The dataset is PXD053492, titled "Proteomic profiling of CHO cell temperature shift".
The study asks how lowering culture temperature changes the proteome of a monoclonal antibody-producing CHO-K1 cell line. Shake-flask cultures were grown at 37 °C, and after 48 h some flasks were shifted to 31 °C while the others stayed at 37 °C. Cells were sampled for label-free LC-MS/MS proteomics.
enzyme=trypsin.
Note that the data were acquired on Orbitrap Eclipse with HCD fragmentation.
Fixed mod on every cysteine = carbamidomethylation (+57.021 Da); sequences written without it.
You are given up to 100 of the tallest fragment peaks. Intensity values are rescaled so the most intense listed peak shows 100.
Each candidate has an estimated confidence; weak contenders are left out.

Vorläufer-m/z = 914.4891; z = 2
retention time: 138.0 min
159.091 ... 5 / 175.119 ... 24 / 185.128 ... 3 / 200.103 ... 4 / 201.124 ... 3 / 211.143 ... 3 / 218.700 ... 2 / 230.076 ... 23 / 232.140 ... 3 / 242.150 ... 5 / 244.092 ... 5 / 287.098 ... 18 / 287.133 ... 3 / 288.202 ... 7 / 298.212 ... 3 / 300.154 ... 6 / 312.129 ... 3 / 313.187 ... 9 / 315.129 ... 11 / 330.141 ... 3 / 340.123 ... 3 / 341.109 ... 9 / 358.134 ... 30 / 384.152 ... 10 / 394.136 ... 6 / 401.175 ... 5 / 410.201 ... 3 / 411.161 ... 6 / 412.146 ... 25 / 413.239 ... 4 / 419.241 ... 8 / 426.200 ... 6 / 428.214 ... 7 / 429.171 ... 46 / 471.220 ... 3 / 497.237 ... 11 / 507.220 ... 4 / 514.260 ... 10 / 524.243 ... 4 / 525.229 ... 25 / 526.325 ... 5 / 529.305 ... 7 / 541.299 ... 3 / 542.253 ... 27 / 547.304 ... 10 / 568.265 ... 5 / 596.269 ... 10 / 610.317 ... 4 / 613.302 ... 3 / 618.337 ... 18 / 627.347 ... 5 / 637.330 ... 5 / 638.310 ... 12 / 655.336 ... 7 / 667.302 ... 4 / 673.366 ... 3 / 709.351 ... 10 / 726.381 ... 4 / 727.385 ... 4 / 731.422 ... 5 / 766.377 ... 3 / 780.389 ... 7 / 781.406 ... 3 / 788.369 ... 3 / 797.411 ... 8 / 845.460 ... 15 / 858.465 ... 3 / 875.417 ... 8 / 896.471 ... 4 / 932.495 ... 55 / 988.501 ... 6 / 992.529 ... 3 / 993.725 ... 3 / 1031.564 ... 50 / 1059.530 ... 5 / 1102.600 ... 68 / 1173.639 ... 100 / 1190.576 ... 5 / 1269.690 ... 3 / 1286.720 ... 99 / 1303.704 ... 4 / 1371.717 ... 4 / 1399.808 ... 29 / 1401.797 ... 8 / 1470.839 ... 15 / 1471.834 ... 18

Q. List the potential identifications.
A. NDGAAILAAVSNIAQMIR
Assignment confidence: 0.99

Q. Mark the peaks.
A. 175.119 (y1); 185.128 (int. AI); 200.103 (int. AQ); 230.076 (b2); 242.150 (int. AAV); 244.092 (int. DGA); 287.098 (b3); 288.202 (y2); 298.212 (int. AIL); 313.187 (int. IAQ); 315.129 (int. DGAA); 330.141 (a4); 340.123 (b4-H2O); 341.109 (b4-NH3); 358.134 (b4); 401.175 (a5); 411.161 (b5-H2O); 412.146 (b5-NH3); 419.241 (y3); 429.171 (b5); 514.260 (a6); 524.243 (b6-H2O); 525.229 (b6-NH3); 542.253 (b6); 547.304 (y4); 618.337 (y5); 627.347 (a7); 637.330 (b7-H2O); 638.310 (b7-NH3); 655.336 (b7); 709.351 (b8-NH3); 726.381 (b8); 731.422 (y6); 780.389 (b9-NH3); 797.411 (b9); 845.460 (y7); 896.471 (b10); 932.495 (y8); 1031.564 (y9); 1102.600 (y10); 1173.639 (y11); 1269.690 (y12-NH3); 1286.720 (y12); 1399.808 (y13); 1470.839 (y14); 1471.834 (y14 M+1)

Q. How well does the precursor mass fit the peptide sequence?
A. By calculation the m/z is 914.4909, which means an error of -2.0 ppm.